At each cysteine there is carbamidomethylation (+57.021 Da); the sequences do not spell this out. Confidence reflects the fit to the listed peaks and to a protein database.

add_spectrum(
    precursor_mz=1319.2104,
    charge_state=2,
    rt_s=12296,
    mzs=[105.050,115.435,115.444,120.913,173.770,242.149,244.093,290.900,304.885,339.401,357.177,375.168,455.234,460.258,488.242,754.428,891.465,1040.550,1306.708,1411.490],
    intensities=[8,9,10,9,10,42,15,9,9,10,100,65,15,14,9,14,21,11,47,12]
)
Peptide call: LQDIPYNIFNLPNIVELSVGHNK
Reliability: 60%
Other candidates: n/a
Measured neutral mass: 2636.406 Da
Fragment assignments:
242.149,b2+
244.093,int. QD
357.177,b3+
375.168,int. PYN
455.234,y4+
1306.708,y12+

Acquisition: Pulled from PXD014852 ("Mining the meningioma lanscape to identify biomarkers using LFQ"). The biological material was derived from Homo sapiens. Experimental condition: material: brain tumor tissue; clinical group: meningioma. The digesting enzyme was trypsin. Peptides were fragmented with HCD and the spectra were recorded on Q Exactive.